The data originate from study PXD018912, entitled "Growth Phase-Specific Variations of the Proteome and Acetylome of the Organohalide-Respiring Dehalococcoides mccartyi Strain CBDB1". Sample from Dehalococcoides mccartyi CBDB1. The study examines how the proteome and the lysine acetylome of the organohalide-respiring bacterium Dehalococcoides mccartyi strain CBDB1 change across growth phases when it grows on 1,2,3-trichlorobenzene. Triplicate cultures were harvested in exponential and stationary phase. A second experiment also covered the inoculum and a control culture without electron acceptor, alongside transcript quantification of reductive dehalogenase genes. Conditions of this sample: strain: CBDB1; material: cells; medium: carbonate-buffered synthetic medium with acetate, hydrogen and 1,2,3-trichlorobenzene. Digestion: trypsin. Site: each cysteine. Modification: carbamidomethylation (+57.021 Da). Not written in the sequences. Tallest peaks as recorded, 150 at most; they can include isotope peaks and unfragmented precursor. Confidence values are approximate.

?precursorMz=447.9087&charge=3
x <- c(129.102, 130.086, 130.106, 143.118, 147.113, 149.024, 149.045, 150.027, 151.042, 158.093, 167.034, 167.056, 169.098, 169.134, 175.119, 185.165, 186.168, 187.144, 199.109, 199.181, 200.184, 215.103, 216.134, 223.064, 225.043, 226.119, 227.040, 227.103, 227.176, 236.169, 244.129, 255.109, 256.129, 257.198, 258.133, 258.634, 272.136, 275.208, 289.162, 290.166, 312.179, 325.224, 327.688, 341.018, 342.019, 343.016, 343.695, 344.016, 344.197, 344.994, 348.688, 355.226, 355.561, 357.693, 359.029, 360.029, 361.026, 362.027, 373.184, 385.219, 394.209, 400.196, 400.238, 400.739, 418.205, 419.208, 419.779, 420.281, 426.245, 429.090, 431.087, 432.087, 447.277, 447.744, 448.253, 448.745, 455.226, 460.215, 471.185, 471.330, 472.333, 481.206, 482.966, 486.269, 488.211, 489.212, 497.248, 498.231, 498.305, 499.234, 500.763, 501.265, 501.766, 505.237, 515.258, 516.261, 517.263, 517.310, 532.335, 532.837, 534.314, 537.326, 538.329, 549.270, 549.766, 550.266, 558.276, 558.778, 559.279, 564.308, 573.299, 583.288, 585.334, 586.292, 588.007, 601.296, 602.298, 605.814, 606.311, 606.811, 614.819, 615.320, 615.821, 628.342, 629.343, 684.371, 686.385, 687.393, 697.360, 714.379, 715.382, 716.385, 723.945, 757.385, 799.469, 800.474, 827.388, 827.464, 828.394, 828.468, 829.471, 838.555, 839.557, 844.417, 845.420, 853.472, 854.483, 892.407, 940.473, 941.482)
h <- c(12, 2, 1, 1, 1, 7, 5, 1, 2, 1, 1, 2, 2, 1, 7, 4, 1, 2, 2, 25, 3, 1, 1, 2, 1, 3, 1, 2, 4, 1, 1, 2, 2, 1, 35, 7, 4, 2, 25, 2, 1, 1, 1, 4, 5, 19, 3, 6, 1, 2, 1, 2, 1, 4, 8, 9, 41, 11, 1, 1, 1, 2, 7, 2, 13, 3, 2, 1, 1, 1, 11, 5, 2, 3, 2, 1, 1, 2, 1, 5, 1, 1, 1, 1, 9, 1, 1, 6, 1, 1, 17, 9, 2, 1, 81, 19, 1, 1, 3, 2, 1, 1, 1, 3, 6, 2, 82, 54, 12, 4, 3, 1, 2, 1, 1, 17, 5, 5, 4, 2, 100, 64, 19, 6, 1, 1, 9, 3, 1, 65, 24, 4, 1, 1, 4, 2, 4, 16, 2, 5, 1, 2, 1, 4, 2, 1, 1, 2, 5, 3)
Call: IIDRSELPENR
P(correct): 0.99
PTMs: none | Formula: C56H96N18O20 | Monoisotopic mass: 1340.7048 Da | Cleavages seen: 10 of 10 | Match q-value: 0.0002 | Protein: Phenylacetate-coenzyme A ligase (cbdbA988, A0A916KML4) | Residues whose order the peaks leave open: none
Fragment assignments: 614.819 y10^2 | 558.276 y9^2 | 515.258 y4 | 714.379 b6 | 615.320 y10^2 13C | 558.778 y9^2 13C | 258.133 y4^2 | 289.162 y2 | 199.181 a2 | 715.382 b6 13C | 516.261 y4 13C | 615.821 y10^2 13C2 | 500.763 y8^2 | 827.464 b7 | 418.205 y3 | 559.279 y9^2 13C2 | 686.385 a6 | 488.211 int(DRSE) | 501.265 y8^2 13C | 175.119 y1 | 258.634 y4^2 13C | 498.231 y4-NH3 | 549.766 y9-NH3^2 | 628.342 y5 | 828.468 b7 13C | 605.814 y10-H2O^2 | 799.469 a7 | 827.388 y7-NH3 | 606.311 y10-H2O^2 13C | 227.176 b2 | 272.136 y2-NH3 | 844.417 y7 | 357.693 b6^2 | 716.385 b6 13C2 | 549.270 y9-H2O^2 | 687.393 a6 13C | 200.184 a2 13C | 419.208 y3 13C | 585.334 b5 | 550.266 y9-NH3^2 13C | 501.766 y8^2 13C2 | 800.474 a7 13C | 606.811 y10-H2O^2 13C2 | 290.166 y2 13C | 828.394 y7-NH3 13C | 400.196 y3-H2O | 227.103 int(PE) | 199.109 int(PE-CO) | 845.420 y7 13C | 385.219 int(IDR) | 629.343 y5 13C | 829.471 b7 13C2 | 517.263 y4 13C2 | 757.385 y6 | 497.248 y4-H2O | 498.305 b4 | 489.212 int(DRSE) 13C | 499.234 y4-NH3 13C | 158.093 y1-NH3 | 373.184 int(RSE) | 348.688 b6-H2O^2 | 486.269 int(RSEL)